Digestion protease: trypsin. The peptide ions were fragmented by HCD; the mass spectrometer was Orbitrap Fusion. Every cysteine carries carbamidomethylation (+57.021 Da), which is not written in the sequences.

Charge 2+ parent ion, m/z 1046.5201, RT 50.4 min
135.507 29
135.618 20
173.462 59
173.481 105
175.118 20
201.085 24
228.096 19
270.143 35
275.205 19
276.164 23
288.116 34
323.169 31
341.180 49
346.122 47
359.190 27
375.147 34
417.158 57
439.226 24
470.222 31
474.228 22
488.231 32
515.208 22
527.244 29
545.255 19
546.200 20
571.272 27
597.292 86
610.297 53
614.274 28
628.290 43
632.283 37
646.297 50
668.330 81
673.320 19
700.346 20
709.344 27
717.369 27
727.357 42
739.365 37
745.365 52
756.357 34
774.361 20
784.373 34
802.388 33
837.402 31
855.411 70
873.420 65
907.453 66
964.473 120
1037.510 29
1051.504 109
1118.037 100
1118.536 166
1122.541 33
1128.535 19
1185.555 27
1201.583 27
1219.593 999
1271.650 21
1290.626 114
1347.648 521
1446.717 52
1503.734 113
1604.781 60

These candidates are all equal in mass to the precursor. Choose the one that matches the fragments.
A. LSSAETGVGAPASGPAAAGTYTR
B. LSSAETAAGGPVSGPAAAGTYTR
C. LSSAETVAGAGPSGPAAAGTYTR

The answer is LSSAETGVGAPASGPAAAGTYTR, option A. Matches (b and y ions) = 25 for A, 15 for B and 15 for C.

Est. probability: 99%
Peak labels: 1219.593 y13; 1347.648 y15; 964.473 y10; 1290.626 y14; 1503.734 y17; 1051.504 y11; 597.292 y5; 668.330 y6; 855.411 b10-H2O; 907.453 y9; 873.420 b10; 1604.781 y18; 610.297 y13^2; 1446.717 y16; 745.365 b8; 646.297 b7; 341.180 b4-H2O; 628.290 b7-H2O; 727.357 b8-H2O; 739.365 y7; 270.143 b3-H2O; 375.147 int(SSAE); 288.116 int(SAE); 784.373 b9-H2O; 1122.541 y12; 802.388 b9; 488.231 b5; 470.222 b5-H2O; 1037.510 prec-H2O^2; 571.272 b6-H2O; 1201.583 y13-H2O; 1185.555 b14; 717.369 a8; 359.190 b4; 201.085 int(AE); 439.226 y3; 276.164 y2; 175.118 y1; 1128.535 b13